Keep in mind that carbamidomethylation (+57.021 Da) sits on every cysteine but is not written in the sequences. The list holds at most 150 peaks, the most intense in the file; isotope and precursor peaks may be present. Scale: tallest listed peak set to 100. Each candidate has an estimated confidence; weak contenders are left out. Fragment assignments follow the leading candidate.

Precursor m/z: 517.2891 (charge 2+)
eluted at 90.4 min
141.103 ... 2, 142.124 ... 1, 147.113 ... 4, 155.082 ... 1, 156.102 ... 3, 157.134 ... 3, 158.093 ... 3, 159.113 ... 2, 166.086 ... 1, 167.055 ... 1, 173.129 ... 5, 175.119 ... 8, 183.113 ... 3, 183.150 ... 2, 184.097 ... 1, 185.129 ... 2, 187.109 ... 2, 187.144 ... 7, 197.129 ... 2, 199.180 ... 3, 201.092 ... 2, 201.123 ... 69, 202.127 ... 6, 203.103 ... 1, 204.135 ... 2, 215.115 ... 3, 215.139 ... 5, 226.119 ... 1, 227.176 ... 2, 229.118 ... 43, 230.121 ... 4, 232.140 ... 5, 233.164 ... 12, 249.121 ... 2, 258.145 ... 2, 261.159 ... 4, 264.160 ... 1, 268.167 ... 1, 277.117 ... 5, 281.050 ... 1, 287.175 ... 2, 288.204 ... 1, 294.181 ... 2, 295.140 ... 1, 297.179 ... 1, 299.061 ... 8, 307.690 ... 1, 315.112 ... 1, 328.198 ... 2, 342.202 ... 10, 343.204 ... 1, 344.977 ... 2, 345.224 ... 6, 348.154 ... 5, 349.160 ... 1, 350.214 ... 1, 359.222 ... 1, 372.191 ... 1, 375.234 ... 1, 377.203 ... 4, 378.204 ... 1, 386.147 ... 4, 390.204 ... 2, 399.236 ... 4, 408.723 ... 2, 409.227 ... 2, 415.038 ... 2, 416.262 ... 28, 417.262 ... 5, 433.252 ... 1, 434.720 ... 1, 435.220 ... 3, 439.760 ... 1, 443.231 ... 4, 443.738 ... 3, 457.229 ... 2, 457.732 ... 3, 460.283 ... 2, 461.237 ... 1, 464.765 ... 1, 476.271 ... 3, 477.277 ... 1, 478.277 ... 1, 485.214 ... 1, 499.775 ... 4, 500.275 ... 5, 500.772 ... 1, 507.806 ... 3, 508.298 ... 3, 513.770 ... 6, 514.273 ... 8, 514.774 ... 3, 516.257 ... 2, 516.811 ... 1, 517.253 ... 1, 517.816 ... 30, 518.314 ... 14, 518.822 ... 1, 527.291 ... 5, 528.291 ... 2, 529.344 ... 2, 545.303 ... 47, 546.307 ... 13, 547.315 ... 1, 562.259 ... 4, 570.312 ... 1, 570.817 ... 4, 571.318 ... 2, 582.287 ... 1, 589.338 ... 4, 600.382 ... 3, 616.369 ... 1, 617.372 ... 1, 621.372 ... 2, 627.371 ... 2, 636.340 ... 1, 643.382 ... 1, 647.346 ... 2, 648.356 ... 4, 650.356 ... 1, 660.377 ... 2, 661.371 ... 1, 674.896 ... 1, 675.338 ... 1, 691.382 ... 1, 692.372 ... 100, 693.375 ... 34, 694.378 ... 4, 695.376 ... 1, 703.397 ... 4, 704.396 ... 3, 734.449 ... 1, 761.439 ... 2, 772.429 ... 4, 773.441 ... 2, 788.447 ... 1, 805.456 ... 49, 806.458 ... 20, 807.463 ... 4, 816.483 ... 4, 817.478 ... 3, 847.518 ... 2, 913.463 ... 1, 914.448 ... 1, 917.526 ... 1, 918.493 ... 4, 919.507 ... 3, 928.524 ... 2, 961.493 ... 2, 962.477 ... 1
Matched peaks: 175.119 (y1), 232.140 (y2), 345.224 (y3), 416.262 (y4), 545.303 (y5), 692.372 (y6), 805.456 (y7), 229.118 (b2), 342.202 (b3), 158.093 (y1-NH3), 215.115 (y2-NH3), 328.198 (y3-NH3), 399.236 (y4-NH3), 675.338 (y6-NH3), 201.123 (a2), 157.134 (int AL-CO), 185.129 (int AL), 199.180 (int LL-CO), 227.176 (int LL), 233.164 (int LF-CO), 249.121 (int FQ[Deamidated]-CO), 261.159 (int LF), 277.117 (int FQ[Deamidated]), 348.154 (int FQ[Deamidated]A), 390.204 (int LFQ[Deamidated]), 461.237 (int LFQ[Deamidated]A), 202.127 (a2 isotope), 230.121 (b2 isotope), 343.204 (b3 isotope), 349.160 (int FQ[Deamidated]A isotope), 417.262 (y4 isotope), 546.307 (y5 isotope), 547.315 (y5 2nd isotope), 693.375 (y6 isotope), 694.378 (y6 2nd isotope), 695.376 (y6 3rd isotope), 806.458 (y7 isotope), 807.463 (y7 2nd isotope)
Sequences that fit:
- DLLFQ[Deamidated]ALGR, almost certain, 99%
Mods: deamidation on Q5
Formula: C47H76N12O14
Precursor mass error: +3.1 ppm
Matched intensity: 64%
Protein: Phenylalanine--tRNA ligase beta subunit (FARSB, Q9NSD9)
Position in protein: 9-17
Observed mass: 1032.564 Da
Order taken from the database: D1-L2

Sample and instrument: The sample is from Homo sapiens. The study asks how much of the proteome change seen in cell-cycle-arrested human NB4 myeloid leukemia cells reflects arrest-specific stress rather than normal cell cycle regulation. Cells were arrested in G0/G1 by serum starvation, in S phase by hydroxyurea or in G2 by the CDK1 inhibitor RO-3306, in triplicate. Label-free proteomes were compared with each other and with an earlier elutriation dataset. Experimental condition: strain: NB4; material: cells; medium: RPMI-1640; method: label-free nanoLC-MS/MS, Q Exactive, Top10 HCD. The sample was digested using trypsin. Fragmentation = HCD.